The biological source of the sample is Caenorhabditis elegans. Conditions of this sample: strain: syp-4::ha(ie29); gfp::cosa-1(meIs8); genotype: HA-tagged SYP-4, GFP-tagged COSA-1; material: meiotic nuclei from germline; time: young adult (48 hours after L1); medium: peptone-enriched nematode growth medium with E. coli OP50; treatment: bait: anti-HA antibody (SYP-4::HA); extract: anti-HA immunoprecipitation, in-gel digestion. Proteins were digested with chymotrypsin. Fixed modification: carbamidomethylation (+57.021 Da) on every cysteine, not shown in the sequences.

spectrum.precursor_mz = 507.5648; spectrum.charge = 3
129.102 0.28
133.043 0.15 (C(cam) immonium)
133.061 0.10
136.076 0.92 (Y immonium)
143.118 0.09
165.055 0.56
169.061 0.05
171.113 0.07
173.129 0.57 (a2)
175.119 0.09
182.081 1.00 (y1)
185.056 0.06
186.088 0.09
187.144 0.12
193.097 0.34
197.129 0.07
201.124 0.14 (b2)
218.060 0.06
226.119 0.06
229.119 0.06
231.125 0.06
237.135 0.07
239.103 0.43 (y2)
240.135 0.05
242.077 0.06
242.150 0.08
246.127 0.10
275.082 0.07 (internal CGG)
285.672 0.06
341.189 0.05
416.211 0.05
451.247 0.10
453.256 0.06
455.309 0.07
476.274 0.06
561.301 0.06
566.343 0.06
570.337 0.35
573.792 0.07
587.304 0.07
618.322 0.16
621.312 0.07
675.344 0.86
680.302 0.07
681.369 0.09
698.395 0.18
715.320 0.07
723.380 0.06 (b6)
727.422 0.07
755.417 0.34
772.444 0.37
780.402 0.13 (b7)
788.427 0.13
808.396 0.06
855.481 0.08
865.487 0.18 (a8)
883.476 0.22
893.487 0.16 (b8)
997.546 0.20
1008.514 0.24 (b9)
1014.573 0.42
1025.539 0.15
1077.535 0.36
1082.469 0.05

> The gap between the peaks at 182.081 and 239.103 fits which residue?
The residue matching the gap of 57.022 is glycine (G), residue mass 57.021.

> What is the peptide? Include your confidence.
* TVKHEQGIDCGGGY, 99%